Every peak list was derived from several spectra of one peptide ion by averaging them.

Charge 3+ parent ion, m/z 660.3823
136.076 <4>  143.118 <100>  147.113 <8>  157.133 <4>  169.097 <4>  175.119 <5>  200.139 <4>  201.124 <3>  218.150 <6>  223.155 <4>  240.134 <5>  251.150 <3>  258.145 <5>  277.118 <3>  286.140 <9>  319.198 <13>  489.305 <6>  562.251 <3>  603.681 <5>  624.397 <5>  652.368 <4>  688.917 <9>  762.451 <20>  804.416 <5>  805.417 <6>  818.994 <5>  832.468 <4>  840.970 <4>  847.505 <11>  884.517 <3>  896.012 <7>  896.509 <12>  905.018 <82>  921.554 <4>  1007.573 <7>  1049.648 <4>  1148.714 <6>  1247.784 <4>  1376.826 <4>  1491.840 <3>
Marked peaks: 143.12 = a2, 905.02 = y16^2, 762.45 = y13^2, 319.20 = y3, 896.51 = y16-NH3^2, 847.51 = y15^2, 688.92 = y12^2, 286.14 = b3, 147.11 = y1, 896.01 = y16-H2O^2, 489.31 = y5, 218.15 = y2, 1148.71 = y10, 624.40 = y11^2, 818.99 = y14^2, 258.15 = a3, 603.68 = y16^3, 1049.65 = y9, 136.08 = Y immonium, 1247.78 = y11, 921.55 = y8, 1376.83 = y12, 200.14 = y2-H2O, 652.37 = y6, 277.12 = internal FE, 201.12 = y2-NH3
Top candidate: AVN(deam)GLFEVVKRIYGITAK (99%)
Formula: C92H151N23O25 | Bonds covered: 14 of 17 | Order not shown by the fragments: A1-V2, R11-I12, G14-I15

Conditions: Material from Escherichia coli was analysed. The peptide ions were fragmented by HCD.